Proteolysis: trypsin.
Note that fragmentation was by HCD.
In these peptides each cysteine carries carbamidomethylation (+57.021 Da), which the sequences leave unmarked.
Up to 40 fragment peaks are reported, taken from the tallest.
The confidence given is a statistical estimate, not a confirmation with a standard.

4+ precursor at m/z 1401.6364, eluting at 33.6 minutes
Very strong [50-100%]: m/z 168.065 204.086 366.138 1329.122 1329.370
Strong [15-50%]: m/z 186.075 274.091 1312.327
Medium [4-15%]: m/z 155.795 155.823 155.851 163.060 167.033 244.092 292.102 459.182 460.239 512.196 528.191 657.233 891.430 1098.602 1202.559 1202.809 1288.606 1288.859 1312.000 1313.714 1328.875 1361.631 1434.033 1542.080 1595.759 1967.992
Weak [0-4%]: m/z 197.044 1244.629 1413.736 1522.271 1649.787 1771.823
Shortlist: no peptide assigned